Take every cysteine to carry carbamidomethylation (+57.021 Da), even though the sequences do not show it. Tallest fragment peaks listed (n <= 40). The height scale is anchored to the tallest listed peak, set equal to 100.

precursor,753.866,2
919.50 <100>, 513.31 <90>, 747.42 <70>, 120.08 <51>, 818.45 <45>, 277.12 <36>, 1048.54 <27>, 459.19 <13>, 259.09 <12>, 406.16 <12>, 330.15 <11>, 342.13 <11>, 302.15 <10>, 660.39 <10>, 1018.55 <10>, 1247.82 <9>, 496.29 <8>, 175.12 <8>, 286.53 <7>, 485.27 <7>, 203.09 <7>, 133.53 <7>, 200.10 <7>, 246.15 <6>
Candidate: (-17.03)-QAFEETASFPGIAR
Probability: 0.99
Elemental formula: C68H99N17O22; Calculated monoisotopic mass: 1505.7151 Da; Share of listed intensity explained: 89%; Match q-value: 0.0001; Organism: Trichoplusia ni; Measured neutral mass: 1505.717 Da
Labelled peaks: 120.08 [immonium F] | 175.12 [y1] | 246.15 [y2] | 259.09 [int EE] | 277.12 [int FE] | 302.15 [a3] | 330.15 [b3] | 406.16 [int FEE] | 459.19 [b4] | 496.29 [y5-NH3] | 513.31 [y5] | 660.39 [y6] | 747.42 [y7] | 818.45 [y8] | 919.50 [y9] | 1048.54 [y10]

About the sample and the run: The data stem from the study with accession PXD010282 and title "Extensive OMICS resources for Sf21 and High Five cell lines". Species in the dataset: Spodoptera frugiperda and Trichoplusia ni. Sample conditions: strain: High Five; material: cells; extract: tryptic peptides, high pH reversed-phase prefractionated; method: MaxQuant Andromeda peak list, HCD FTMS. The protease used was trypsin. Fragments with a clear isotope pattern were recalculated as singly charged ions.